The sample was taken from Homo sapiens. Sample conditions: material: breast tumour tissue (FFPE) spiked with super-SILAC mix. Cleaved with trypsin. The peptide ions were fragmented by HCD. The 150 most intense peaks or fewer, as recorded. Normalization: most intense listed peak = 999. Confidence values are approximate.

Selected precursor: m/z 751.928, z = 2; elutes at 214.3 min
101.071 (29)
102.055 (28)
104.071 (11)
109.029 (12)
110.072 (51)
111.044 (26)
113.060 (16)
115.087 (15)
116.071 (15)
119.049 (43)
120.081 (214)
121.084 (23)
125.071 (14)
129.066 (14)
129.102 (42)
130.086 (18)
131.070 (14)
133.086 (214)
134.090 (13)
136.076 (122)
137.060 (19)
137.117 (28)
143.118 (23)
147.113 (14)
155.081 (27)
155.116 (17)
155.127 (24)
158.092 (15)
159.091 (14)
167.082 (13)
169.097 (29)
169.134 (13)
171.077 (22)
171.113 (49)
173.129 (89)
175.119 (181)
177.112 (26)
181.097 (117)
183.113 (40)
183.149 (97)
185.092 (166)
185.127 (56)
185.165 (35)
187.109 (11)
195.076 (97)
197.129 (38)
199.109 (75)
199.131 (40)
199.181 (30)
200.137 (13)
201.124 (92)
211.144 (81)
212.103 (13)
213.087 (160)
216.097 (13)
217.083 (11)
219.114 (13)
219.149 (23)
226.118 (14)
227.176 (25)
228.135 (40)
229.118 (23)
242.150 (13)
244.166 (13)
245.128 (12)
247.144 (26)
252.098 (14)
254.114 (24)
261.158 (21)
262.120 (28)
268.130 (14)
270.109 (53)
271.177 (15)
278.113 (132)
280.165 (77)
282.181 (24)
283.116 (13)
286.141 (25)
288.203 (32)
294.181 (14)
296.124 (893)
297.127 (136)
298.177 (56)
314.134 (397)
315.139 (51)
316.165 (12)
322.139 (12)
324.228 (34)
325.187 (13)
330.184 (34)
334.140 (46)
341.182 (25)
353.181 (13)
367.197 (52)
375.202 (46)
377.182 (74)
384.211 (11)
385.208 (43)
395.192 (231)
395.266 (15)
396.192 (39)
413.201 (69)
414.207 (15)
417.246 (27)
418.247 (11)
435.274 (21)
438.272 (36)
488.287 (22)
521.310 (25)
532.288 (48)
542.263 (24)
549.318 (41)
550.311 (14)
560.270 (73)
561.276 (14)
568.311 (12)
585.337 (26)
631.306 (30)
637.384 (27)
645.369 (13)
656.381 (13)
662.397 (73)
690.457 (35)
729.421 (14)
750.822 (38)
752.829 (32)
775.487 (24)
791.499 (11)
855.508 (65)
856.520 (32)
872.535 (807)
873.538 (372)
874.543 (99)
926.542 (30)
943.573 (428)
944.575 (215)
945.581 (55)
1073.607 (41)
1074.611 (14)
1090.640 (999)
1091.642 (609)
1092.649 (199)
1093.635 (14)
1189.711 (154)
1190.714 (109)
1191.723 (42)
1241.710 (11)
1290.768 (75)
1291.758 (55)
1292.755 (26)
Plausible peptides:
- DPTVFAPILNFLR (0.99)
Calculated mass: 1501.8293 Da
Matched intensity: 80%
Measured neutral mass: 1501.841 Da
Fragment matches:
  120.081 immonium F
  121.084 immonium F iso1
  158.092 y1-NH3
  169.097 int. AP
  171.113 int. PT-CO
  173.129 int. TV-CO
  175.119 y1
  181.097 int. PT-H2O
  183.113 int. TV-H2O
  183.149 int. PI-CO
  185.092 a2
  195.076 b2-H2O
  199.109 int. PT
  199.181 int. IL-CO
  201.124 int. TV
  211.144 int. PI
  213.087 b2
  219.114 int. FA
  219.149 int. VF-CO
  227.176 int. IL
  228.135 int. LN
  247.144 int. VF
  261.158 int. FL
  262.120 int. NF
  271.177 y2-NH3
  280.165 int. PTV-H2O
  282.181 int. API
  286.141 a3
  288.203 y2
  296.124 b3-H2O
  297.127 b3-H2O iso1
  298.177 int. PTV
  314.134 b3
  315.139 b3 iso1
  316.165 int. FAP
  324.228 int. PIL
  375.202 int. LNF
  385.208 a4
  395.192 b4-H2O
  395.266 int. APIL
  396.192 b4-H2O iso1
  413.201 b4
  414.207 b4 iso1
  435.274 y3
  438.272 int. PILN
  488.287 int. ILNF
  532.288 y4-NH3
  542.263 b5-H2O
  549.318 y4
  560.270 b5
  561.276 b5 iso1
  585.337 int. PILNF
  631.306 b6
  645.369 y5-NH3
  662.397 y5
  775.487 y6
  855.508 y7-NH3
  872.535 y7
  873.538 y7 iso1
  874.543 y7 iso2
  926.542 y8-NH3
  943.573 y8
  944.575 y8 iso1
  945.581 y8 iso2
  1073.607 y9-NH3
  1074.611 y9-NH3 iso1
  1090.640 y9
  1091.642 y9 iso1
  1092.649 y9 iso2
  1189.711 y10
  1190.714 y10 iso1
  1191.723 y10 iso2
  1290.768 y11